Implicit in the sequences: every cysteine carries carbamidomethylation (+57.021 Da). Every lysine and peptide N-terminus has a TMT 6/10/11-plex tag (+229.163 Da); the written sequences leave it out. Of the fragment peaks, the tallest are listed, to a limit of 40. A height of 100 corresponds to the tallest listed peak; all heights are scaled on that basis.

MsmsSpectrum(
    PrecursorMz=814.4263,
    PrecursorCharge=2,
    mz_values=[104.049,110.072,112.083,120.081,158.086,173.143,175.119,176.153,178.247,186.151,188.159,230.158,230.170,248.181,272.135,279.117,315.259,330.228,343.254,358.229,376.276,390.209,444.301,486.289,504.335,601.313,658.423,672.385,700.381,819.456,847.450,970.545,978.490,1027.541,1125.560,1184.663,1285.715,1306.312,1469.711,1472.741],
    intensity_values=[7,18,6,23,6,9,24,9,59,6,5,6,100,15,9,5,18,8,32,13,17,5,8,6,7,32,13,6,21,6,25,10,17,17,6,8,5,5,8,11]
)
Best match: QQDVFMFLTNR (confidence 99%)
Theoretical neutral mass: 1626.8391 Da; Share of listed intensity explained: 51%; Cleavages seen: 9 of 10; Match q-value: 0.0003; Source protein: Procollagen-lysine,2-oxoglutarate 5-dioxygenase 1 (PLOD1, Q02809); Location: 489-499; Species: Homo sapiens; Precursor neutral mass: 1626.838 Da; Stretches of unproven order: T9-N10
Ions assigned: y1 (175.119) | y3 (390.209) | y8 (1027.541) | b1 (358.229) | b2 (486.289) | b3 (601.313) | b4 (700.381) | b5 (847.450) | b6 (978.490) | b7 (1125.560) | y2-NH3 (272.135) | a4 (672.385) | a5 (819.456) | immonium F (120.081) | intact tag (230.170)

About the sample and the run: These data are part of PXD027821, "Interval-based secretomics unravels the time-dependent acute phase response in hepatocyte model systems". Taxon: Homo sapiens. Experimental condition: material: secretome (cell culture supernatant). Digestion protease: trypsin. The spectra were recorded on Q Exactive.